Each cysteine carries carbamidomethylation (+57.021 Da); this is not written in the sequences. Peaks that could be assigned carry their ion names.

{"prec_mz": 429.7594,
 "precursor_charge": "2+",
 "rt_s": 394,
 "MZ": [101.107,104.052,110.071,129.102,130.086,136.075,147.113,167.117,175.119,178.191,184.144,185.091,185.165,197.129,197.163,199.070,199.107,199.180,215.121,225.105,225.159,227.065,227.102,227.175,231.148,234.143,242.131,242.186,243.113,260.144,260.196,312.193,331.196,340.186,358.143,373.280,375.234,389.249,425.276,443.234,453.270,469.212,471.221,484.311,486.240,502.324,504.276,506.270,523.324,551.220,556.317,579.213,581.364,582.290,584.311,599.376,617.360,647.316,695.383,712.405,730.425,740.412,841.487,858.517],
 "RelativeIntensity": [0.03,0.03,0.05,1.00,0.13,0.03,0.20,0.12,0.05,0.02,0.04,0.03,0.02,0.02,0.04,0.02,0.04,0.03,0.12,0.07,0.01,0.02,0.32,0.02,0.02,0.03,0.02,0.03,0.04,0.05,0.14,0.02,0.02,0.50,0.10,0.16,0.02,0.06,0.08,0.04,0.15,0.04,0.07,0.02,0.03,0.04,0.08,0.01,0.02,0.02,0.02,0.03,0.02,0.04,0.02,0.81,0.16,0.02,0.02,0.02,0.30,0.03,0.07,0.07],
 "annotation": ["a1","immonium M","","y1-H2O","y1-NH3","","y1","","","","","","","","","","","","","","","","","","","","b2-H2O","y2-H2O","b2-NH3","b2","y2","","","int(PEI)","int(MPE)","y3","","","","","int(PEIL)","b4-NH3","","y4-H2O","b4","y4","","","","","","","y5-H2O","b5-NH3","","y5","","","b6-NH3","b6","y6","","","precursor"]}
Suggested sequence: KMPEILK (0.99)
Theoretical neutral mass: 857.5045 Da
Error: -0.2 ppm
Intensity explained: 68%
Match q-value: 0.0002
Measured neutral mass: 857.504 Da
Residues the ladder does not order: none

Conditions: enzyme=trypsin. Spectra were acquired on Orbitrap Fusion Lumos.